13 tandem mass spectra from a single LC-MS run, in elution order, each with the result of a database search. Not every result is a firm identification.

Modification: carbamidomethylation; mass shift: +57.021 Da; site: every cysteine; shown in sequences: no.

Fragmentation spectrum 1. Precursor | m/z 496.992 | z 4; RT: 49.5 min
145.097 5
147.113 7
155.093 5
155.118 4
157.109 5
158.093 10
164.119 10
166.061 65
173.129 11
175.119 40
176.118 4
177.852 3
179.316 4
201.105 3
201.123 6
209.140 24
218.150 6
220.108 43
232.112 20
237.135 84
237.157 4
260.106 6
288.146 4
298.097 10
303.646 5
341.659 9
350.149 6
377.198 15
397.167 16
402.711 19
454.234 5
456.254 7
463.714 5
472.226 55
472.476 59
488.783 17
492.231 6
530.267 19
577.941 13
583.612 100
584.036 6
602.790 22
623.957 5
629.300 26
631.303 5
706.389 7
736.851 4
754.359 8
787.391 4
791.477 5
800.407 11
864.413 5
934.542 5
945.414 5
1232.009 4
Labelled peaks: 157.109 y1-H2O | 158.093 y1-NH3 | 175.119 y1 | 209.140 a2 | 232.112 int CV-CO | 237.135 b2 | 260.106 int CV | 298.097 int HC | 377.198 y3 | 397.167 b3 | 402.711 y7++ | 454.234 y12+++ | 472.226 y16++++ | 472.476 y16++++ isotope | 492.231 y4 | 530.267 y14+++ | 583.612 y15+++ | 602.790 y11++ | 629.300 y16+++ | 631.303 y5-NH3 | 736.851 y13-NH3++ | 787.391 y7-NH3
Candidates:
1. VHCVERPSSEGVRDMAR (prob. 99%)

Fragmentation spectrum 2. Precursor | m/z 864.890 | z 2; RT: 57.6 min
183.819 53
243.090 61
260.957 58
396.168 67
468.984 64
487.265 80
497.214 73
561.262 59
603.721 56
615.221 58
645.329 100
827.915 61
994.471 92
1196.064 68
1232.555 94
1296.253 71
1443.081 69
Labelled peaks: 396.168 b3 | 487.265 y4 | 497.214 b4 | 645.329 y6 | 994.471 y9 | 1232.555 y11
Candidates:
1. (pyro)-QFHTHTYADGTPQSR (prob. 90%)

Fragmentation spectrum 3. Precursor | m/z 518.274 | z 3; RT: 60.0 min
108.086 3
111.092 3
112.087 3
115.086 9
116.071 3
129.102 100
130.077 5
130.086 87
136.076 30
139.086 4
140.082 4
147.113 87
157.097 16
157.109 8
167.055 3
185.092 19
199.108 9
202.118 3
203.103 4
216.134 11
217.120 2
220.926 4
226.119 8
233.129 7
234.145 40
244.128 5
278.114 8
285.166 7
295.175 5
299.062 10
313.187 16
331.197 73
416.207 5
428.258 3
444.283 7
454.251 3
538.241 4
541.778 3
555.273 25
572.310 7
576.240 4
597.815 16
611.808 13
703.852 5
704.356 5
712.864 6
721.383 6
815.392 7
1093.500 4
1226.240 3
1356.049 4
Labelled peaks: 112.087 immonium R-NH3 | 129.102 y1-H2O | 130.086 y1-NH3 | 136.076 immonium Y | 147.113 y1 | 157.097 y3-H2O++ | 185.092 int PS | 216.134 y2-H2O | 217.120 y2-NH3 | 234.145 y2 | 278.114 int YN | 285.166 b2 | 313.187 y3-H2O | 331.197 y3 | 416.207 b3 | 444.283 y4 | 555.273 b8++ | 572.310 b4 | 611.808 b9++ | 703.852 b11++ | 704.356 y6-NH3 | 721.383 y6 | 815.392 b6-NH3
Candidates:
1. RQMRPYYNLPSK (prob. 99%)

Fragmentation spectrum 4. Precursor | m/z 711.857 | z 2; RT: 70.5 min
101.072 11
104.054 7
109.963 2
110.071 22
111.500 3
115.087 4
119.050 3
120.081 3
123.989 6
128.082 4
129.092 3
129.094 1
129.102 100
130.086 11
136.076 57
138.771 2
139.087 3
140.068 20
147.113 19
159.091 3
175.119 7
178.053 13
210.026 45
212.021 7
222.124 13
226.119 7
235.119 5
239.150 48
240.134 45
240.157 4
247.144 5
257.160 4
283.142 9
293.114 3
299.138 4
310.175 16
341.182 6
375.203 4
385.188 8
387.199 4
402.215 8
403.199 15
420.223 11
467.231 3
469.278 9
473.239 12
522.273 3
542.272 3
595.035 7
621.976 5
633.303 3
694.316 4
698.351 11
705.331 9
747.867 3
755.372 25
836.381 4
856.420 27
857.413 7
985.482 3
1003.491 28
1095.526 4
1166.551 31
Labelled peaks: 101.072 a1 | 120.081 immonium F | 129.102 y1-H2O | 130.086 y1-NH3 | 136.076 immonium Y | 147.113 y1 | 226.119 int PQ | 239.150 b2-H2O | 240.134 b2-NH3 | 257.160 b2 | 283.142 int GPQ | 310.175 y2 | 402.215 b3-H2O | 403.199 b3-NH3 | 420.223 b3 | 467.231 b8-NH3++ | 473.239 y3 | 698.351 y5 | 755.372 y6 | 856.420 y7 | 985.482 y8-H2O | 1003.491 y8 | 1095.526 b9-H2O | 1166.551 y9
Candidates:
1. QKYFTGPQYYK (prob. 99%)

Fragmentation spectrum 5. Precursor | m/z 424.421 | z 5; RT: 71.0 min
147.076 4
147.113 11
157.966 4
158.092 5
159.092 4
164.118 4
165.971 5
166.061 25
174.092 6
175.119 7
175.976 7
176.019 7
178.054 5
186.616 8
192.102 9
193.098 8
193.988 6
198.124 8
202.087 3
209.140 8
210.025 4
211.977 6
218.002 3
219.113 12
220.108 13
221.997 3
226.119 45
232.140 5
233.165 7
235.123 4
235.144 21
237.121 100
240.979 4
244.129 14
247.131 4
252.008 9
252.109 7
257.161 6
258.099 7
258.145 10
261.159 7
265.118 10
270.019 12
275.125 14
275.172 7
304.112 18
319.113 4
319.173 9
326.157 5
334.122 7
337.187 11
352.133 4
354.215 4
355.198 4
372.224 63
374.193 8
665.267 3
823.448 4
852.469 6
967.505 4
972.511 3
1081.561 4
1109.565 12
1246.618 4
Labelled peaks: 147.113 y1 | 159.092 immonium W | 186.616 y3++ | 237.121 a2 | 257.161 y2-H2O | 258.145 y2-NH3 | 265.118 b2 | 275.172 y2 | 354.215 y3-H2O | 355.198 y3-NH3 | 372.224 y3 | 374.193 int VHH | 852.469 y7
Candidates:
1. TYVHHNATWRPVFHPQK (prob. 90%)

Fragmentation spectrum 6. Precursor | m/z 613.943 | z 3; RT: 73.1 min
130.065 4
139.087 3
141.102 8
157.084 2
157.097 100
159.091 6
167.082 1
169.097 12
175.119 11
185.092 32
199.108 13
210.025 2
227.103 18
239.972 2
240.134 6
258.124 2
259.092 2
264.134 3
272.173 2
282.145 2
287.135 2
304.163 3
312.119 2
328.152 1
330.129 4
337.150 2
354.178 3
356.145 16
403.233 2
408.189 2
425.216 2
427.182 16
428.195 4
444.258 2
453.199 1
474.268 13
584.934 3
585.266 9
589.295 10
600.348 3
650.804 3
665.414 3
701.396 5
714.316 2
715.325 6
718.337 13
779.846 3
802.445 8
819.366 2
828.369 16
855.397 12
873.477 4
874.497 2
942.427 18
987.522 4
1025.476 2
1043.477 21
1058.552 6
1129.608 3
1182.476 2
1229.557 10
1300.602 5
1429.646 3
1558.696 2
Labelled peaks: 157.097 a2 | 159.091 immonium W | 167.082 b2-H2O | 175.119 y1 | 185.092 b2 | 199.108 int PE-CO | 227.103 int PE | 258.124 int AW | 259.092 int EE | 264.134 b3-H2O | 282.145 b3 | 287.135 y2-NH3 | 304.163 y2 | 312.119 int EEA-H2O | 330.129 int EEA | 356.145 int PEE | 403.233 y3 | 427.182 int PEEA | 453.199 int PPEE | 474.268 y4 | 584.934 y15+++ | 589.295 y5 | 650.804 y11++ | 715.325 y12++ | 718.337 y6 | 779.846 y13++ | 819.366 y14-H2O++ | 828.369 y14++ | 855.397 y7 | 942.427 y8 | 1025.476 y9-H2O | 1043.477 y9 | 1229.557 y10 | 1300.602 y11 | 1429.646 y12 | 1558.696 y13
Candidates:
1. SPPEEAWTSHEDAVER (prob. 99%)

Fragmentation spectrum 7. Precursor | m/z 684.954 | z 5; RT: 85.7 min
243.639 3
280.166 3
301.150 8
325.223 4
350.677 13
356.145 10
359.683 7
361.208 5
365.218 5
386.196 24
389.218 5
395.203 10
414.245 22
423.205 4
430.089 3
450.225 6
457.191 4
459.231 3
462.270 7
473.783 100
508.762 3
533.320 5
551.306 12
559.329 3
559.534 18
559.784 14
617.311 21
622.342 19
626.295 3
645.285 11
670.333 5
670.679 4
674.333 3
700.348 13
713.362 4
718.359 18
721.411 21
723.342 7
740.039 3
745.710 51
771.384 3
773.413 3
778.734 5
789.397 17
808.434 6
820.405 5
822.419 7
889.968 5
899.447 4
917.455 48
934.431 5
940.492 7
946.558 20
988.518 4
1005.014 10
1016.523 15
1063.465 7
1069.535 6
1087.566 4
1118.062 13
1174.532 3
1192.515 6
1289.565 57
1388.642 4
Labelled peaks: 301.150 int TAQ | 325.223 int PKV | 356.145 int PEE | 361.208 y7++ | 365.218 b4 | 389.218 int PPPP | 414.245 y4 | 423.205 int PPPM | 457.191 int PEET | 462.270 b5 | 473.783 y9++ | 533.320 int PKVAH | 551.306 y5 | 559.329 b6 | 617.311 int PPPPPM | 622.342 y6 | 626.295 int PPMTAQ | 713.362 y19+++ | 721.411 y7 | 745.710 y20+++ | 778.734 y21+++ | 808.434 y15++ | 889.968 y16++ | 940.492 y17++ | 946.558 y9 | 1005.014 y18++ | 1069.535 y19++ | 1087.566 b11 | 1118.062 y20++
Candidates:
1. VAPPPPPMTAQVPEETYATRPEDPKVAHPAAR (prob. 90%)

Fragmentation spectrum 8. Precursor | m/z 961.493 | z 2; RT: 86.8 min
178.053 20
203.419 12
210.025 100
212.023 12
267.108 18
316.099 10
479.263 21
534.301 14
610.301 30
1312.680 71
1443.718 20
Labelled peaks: 267.108 int EH | 479.263 b4 | 610.301 b5 | 1312.680 y11 | 1443.718 y12
Candidates:
1. LVEHMPISNEEQLQVR (prob. 60%)

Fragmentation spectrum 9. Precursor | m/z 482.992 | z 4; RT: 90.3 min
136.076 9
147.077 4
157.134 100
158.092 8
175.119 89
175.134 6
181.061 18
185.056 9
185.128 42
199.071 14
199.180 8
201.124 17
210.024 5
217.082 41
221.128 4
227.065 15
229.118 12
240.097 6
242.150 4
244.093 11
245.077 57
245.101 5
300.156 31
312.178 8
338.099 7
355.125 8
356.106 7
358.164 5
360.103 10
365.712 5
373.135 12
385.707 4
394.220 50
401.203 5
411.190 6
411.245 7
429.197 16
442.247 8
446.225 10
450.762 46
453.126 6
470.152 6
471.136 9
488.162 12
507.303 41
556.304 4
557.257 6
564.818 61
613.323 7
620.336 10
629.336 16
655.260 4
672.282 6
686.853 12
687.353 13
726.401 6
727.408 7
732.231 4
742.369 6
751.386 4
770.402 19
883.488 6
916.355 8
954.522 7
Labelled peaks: 136.076 immonium Y | 157.134 a2 | 158.092 y1-NH3 | 175.119 y1 | 185.128 b2 | 201.124 int LD-CO | 217.082 int DE-CO | 227.065 int DE-H2O | 229.118 int LD | 244.093 int QD | 245.077 int DE | 300.156 b3 | 312.178 y2 | 355.125 int DEQ-H2O | 358.164 int LDE | 360.103 int DED | 365.712 y5++ | 373.135 int DEQ | 385.707 y6-NH3++ | 394.220 y6++ | 401.203 a4 | 411.190 b4-H2O | 411.245 y3 | 429.197 b4 | 442.247 y7-NH3++ | 450.762 y7++ | 488.162 int DEQD | 507.303 y8++ | 556.304 y9-NH3++ | 557.257 b5 | 564.818 y9++ | 620.336 y10-H2O++ | 629.336 y10++ | 655.260 b6-NH3 | 672.282 b6 | 686.853 y11++ | 687.353 y11++ isotope | 742.369 y12-NH3++ | 770.402 y6-NH3 | 883.488 y7-NH3 | 916.355 b8
Candidates:
1. ALDEQDEDLLGYRVHR (prob. 99%)

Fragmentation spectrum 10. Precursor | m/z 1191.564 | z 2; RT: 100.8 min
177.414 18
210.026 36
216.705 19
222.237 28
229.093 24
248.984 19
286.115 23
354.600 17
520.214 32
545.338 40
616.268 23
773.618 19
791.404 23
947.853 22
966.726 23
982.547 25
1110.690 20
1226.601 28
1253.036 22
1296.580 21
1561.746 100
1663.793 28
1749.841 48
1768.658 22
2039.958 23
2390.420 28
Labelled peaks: 229.093 b2 | 286.115 b3 | 520.214 b5 | 545.338 y5 | 616.268 b6-NH3 | 1226.601 y11 | 1561.746 y14 | 1749.841 y16
Candidates:
1. NNGYAISTPTHSQYMGDGILSR (prob. 90%)

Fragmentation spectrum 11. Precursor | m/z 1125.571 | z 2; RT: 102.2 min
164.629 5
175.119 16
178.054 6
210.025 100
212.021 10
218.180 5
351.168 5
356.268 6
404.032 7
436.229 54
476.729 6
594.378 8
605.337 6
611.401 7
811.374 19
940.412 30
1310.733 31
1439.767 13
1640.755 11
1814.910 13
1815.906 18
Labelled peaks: 175.119 y1 | 436.229 y3 | 594.378 b5-NH3 | 611.401 b5 | 811.374 y6 | 940.412 y7 | 1310.733 b11 | 1439.767 b12 | 1814.910 b15 | 1815.906 b15 isotope
Candidates:
1. NKLVRPTLLCDEPYDFNR (prob. 90%)

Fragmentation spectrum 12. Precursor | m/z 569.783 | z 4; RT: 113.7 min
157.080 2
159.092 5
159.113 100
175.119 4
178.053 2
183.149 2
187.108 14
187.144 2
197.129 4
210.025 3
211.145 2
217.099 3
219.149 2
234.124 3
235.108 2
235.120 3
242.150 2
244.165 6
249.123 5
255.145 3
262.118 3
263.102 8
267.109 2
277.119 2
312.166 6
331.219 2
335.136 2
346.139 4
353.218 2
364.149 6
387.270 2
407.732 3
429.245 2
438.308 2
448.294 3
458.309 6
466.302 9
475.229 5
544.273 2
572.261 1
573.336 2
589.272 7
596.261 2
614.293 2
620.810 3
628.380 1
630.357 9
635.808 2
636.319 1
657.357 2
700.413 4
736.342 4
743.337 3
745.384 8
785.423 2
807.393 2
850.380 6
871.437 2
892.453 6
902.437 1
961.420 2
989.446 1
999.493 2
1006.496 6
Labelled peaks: 159.113 a2 | 187.108 b2 | 234.124 int NF-CO | 235.108 int FD-CO | 242.150 int QL | 255.145 y2 | 262.118 int NF | 263.102 int FD | 267.109 int HE | 312.166 y3 | 335.136 int NYG | 346.139 int FDT-H2O | 364.149 int FDT | 475.229 y4 | 589.272 y5 | 736.342 y6 | 807.393 y13++ | 850.380 y7 | 961.420 y8-NH3
Candidates:
1. SVFDTLHEKQLQNFNYGVH (prob. 90%)

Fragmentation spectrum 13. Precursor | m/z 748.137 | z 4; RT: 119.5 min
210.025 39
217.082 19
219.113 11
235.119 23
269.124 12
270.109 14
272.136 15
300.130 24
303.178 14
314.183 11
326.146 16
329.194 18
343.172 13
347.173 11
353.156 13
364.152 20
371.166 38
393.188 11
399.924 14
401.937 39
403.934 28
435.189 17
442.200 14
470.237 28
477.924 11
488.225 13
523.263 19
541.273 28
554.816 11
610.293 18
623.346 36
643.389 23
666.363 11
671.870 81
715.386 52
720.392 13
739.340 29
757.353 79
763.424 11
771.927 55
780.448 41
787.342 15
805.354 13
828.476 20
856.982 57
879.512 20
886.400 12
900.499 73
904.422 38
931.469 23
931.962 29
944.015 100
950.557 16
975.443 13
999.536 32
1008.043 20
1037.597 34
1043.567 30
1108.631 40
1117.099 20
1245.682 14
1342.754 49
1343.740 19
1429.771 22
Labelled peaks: 217.082 int SE | 219.113 int FA | 235.119 int PH | 303.178 y2 | 347.173 int FAQ | 364.152 int SEF | 393.188 int SPHA | 435.189 int ASEF | 470.237 b7 | 523.263 b8-H2O | 541.273 b8 | 554.816 y10++ | 610.293 b9-H2O | 623.346 y11++ | 643.389 y5 | 671.870 y12++ | 715.386 y13++ | 739.340 b10-H2O | 757.353 b10 | 763.424 y6-NH3 | 771.927 y14++ | 780.448 y6 | 828.476 y15++ | 856.982 y16++ | 879.512 y7 | 886.400 b11-H2O | 900.499 y17++ | 904.422 b11 | 944.015 y18++ | 950.557 y8 | 975.443 b12 | 999.536 y19-NH3++ | 1008.043 y19++ | 1037.597 y9 | 1043.567 y20++ | 1108.631 y10 | 1117.099 y21++ | 1245.682 y11 | 1342.754 y12 | 1429.771 y13
Candidates:
1. VAGGGGAASEFAQSSGLLSPHASAVHNLLQR (prob. 99%)

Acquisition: Organisms in this study: Leishmania tarentolae and Trypanosoma cruzi cruzi. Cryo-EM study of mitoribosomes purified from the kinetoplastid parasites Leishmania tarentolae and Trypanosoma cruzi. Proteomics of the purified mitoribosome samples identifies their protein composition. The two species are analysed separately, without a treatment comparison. The digesting enzyme was trypsin. Which instrument and fragmentation? Q Exactive and HCD.